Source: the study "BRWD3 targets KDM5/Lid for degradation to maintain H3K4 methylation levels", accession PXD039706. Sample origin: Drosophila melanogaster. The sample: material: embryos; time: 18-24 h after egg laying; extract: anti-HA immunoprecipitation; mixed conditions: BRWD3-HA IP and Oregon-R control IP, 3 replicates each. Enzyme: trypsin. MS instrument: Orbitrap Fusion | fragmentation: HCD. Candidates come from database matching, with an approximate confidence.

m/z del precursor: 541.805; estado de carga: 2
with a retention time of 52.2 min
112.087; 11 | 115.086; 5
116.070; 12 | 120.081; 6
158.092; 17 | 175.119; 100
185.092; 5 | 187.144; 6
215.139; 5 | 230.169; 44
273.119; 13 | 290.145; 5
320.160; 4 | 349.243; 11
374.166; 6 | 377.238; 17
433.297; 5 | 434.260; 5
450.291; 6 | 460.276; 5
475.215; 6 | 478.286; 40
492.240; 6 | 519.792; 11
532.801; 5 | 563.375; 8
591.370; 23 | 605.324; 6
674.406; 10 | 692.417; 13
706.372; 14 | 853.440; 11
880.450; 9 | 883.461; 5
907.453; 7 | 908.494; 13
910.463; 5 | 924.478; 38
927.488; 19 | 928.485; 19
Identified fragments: 175.119: y1; 290.145: y2; 492.240: y4; 605.324: y5; 706.372: y6; 377.238: b1; 478.286: b2; 591.370: b3; 692.417: b4; 908.494: b6; 158.092: y1-NH3; 273.119: y2-NH3; 374.166: y3-NH3; 475.215: y4-NH3; 460.276: b2-H2O; 674.406: b4-H2O; 349.243: a1; 450.291: a2; 563.375: a3; 532.801: prec-H2O^2; 187.144: int(TI-CO); 215.139: int(TI); 112.087: immonium R-NH3; 120.081: immonium F; 230.169: whole tag
Shortlist:
1) (+229.16)-FTITTDR (prob. 99%)
PTMs: a TMT 6/10/11-plex tag on the N-terminus; Formula: C45[13C]4H80N11[15N]O15; Monoisotopic mass: 1081.5971 Da; Share of listed intensity explained: 71%; Bonds covered: 6 of 6; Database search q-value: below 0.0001; Neutral mass: 1081.595 Da; Residues the ladder does not order: none